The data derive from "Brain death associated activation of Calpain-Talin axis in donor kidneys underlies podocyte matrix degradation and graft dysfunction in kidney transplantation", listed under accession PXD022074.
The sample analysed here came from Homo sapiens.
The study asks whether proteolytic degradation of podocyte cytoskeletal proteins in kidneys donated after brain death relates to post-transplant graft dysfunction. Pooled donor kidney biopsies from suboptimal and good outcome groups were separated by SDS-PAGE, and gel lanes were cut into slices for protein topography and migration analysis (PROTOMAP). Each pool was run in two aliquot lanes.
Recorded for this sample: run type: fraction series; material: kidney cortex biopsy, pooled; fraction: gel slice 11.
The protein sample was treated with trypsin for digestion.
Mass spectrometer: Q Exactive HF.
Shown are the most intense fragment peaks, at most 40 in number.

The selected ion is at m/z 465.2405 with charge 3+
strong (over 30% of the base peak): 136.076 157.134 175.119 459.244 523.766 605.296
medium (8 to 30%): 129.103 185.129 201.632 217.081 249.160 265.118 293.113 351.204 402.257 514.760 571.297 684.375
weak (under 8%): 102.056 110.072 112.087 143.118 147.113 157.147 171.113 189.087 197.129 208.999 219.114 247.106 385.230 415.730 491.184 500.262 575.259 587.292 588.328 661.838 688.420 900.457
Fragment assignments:
y1+ 175.119
y3+ 402.257
y3++ 201.632
y5+ 588.328
y6++ 351.204
y7++ 415.730
y8++ 459.244
y9++ 523.766
y10++ 605.296
y11++ 661.838
b2+ 185.129
y3-NH3+ 385.230
y4-NH3+ 500.262
y5-NH3+ 571.297
y6-NH3+ 684.375
y8-NH3+ 900.457
y9-H2O++ 514.760
a2+ 157.134
internal ES-CO 189.087
internal ES 217.081
internal YE-CO 265.118
internal YE 293.113
imm(E) 102.056
imm(R-NH3) 112.087
imm(Y) 136.076
Proposed peptides:
  ALYESELADARR, probability 99%
Theoretical neutral mass: 1392.6997 Da | Mass error: -0.1 ppm | Backbone bonds with an ion: 9 of 11 | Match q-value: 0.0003 | Source protein: Lamin-B2 (LMNB2, Q03252) | Residues: 94-105 | Observed mass: 1392.700 Da